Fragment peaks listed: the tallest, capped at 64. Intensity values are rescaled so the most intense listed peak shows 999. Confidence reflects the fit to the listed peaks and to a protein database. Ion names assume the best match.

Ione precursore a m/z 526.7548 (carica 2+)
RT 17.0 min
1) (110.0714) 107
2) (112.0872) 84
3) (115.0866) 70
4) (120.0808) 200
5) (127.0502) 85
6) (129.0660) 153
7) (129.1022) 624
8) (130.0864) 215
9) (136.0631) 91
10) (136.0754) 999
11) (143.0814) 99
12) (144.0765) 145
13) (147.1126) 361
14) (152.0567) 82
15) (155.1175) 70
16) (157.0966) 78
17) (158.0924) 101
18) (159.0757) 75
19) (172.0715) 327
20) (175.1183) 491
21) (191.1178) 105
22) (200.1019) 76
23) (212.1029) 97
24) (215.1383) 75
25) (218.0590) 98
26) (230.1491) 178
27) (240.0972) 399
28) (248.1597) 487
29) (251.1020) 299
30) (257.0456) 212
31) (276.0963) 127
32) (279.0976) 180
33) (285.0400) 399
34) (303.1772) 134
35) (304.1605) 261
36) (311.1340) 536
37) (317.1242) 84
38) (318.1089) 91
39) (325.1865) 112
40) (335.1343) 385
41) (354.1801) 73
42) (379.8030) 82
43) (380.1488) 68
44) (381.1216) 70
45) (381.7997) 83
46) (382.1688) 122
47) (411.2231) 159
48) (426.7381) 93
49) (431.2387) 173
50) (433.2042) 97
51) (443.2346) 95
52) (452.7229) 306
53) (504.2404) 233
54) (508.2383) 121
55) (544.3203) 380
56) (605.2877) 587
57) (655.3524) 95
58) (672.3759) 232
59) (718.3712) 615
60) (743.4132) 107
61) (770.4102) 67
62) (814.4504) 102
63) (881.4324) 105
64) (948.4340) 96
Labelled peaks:
| m/z | ion |
|---|---|
| 175.1183 | y1+ |
| 304.1605 | y2+ |
| 433.2042 | y3+ |
| 504.2404 | y4+ |
| 605.2877 | y5+ |
| 718.3712 | y6+ |
| 881.4324 | y7+ |
| 172.0715 | b2+ |
| 335.1343 | b3+ |
| 158.0924 | y1-NH3+ |
| 317.1242 | b3-H2O+ |
| 318.1089 | b3-NH3+ |
| 144.0765 | a2+ |
| 112.0872 | imm R-NH3 |
| 136.0754 | imm Y |
Candidate sequences:
  NGYLTAEER 99%
Chemical formula: C44H69N13O17
Bond coverage: 7 of 8
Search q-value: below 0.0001
Observed mass: 1051.495 Da
Residues whose order the peaks leave open: N1-G2

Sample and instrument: The protease here was trypsin. The instrument in this experiment was Q Exactive; ions were fragmented by HCD.